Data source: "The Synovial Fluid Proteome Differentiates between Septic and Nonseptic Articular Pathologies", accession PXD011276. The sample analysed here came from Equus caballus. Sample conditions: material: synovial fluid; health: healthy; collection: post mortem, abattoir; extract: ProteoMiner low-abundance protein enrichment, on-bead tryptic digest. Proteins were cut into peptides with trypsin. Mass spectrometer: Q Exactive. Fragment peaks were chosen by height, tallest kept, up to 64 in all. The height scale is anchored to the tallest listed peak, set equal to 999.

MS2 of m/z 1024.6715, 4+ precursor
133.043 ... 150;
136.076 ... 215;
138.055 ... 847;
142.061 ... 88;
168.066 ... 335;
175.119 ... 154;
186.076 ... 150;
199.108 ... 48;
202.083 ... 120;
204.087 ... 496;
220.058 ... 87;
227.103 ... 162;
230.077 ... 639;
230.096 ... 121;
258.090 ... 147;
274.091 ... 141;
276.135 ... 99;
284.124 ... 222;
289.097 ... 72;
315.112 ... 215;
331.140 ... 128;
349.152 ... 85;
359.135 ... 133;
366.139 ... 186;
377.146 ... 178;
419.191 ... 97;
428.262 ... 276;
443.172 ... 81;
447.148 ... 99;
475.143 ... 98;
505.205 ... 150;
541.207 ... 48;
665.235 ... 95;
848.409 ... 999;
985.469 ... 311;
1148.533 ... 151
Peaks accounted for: 175.119 -> y1 +R | 428.262 -> y4 +PGV | 848.409 -> y7 +PC[Carbamidomethyl]Y | 985.469 -> y8 +H | 1148.533 -> y9 +Y | 230.077 -> b2 +[Carbamidomethyl]-DG | 377.146 -> b3 +F | 505.205 -> b4 +Q | 665.235 -> b5 +C[Carbamidomethyl] | 359.135 -> b3-H2O | 202.083 -> a2 | 349.152 -> a3 | 199.108 -> int(PE-CO) | 227.103 -> int(PE) | 230.096 -> int(PC[Carbamidomethyl]-CO) | 258.090 -> int(PC[Carbamidomethyl]) | 276.135 -> int(FQ) | 284.124 -> int(PEG) | 289.097 -> int(QC[Carbamidomethyl]) | 315.112 -> int(C[Carbamidomethyl]GP) | 443.172 -> int(QC[Carbamidomethyl]GP) | 475.143 -> int(C[Carbamidomethyl]GPC[Carbamidomethyl]) | 541.207 -> int(PC[Carbamidomethyl]PEG) | 133.043 -> imm. C(cam) | 136.076 -> imm. Y
Top hit: [Carbamidomethyl]-DGFQC[Carbamidomethyl]GPC[Carbamidomethyl]PEGYTGNGVTC[Carbamidomethyl]SDVDEC[Carbamidomethyl]KYHPC[Carbamidomethyl]YPGVR (tentative)
Measured neutral mass: 4094.657 Da